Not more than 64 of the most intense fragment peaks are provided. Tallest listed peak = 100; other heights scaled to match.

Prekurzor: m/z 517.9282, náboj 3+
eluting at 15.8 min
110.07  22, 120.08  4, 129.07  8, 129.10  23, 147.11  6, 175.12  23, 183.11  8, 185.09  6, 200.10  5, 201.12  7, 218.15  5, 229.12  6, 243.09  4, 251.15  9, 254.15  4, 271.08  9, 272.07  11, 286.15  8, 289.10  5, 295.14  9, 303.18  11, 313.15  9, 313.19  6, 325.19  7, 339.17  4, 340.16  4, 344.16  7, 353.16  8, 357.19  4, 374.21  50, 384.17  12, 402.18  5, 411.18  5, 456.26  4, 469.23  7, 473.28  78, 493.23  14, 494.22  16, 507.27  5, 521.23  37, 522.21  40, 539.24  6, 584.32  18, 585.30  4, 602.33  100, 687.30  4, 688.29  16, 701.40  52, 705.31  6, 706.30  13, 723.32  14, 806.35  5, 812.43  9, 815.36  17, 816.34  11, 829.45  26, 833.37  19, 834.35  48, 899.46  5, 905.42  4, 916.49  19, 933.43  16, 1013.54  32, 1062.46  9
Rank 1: QC(cam)IHPSQVEVAQR [0.99]
PTMs: carbamidomethylation on C2 | Calculated monoisotopic mass: 1550.7624 Da | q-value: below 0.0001 | Protein's organism: Sordaria macrospora | Measured neutral mass: 1550.763 Da | Order not fixed by the main ion series: Q1-C2
Labelled peaks: 110.07: immonium H, 175.12: y1, 185.09: internal PS, 200.10: internal AQ, 201.12: internal VE-CO, 229.12: internal VE, 251.15: internal IH, 271.08: b2-H2O, 272.07: b2-NH3, 286.15: y2-NH3, 289.10: b2, 295.14: internal PSQ-H2O, 303.18: y2, 313.15: internal PSQ, 353.16: b6-H2O²⁺, 357.19: y3-NH3, 374.21: y3, 384.17: b3-H2O, 402.18: b3, 411.18: internal C(cam)IH, 456.26: y4-NH3, 473.28: y4, 507.27: y9²⁺, 521.23: b4-H2O, 522.21: b4-NH3, 539.24: b4, 584.32: y5-H2O, 585.30: y5-NH3, 602.33: y5, 701.40: y6, 705.31: b6-H2O, 706.30: b6-NH3, 723.32: b6, 812.43: y7-NH3, 829.45: y7, 833.37: b7-H2O, 834.35: b7-NH3, 899.46: y8-NH3, 916.49: y8, 933.43: b8-NH3, 1013.54: y9, 1062.46: b9-NH3

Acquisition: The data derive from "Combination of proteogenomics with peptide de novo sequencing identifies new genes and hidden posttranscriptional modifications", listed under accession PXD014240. Source species: Sordaria macrospora. Enzyme: trypsin.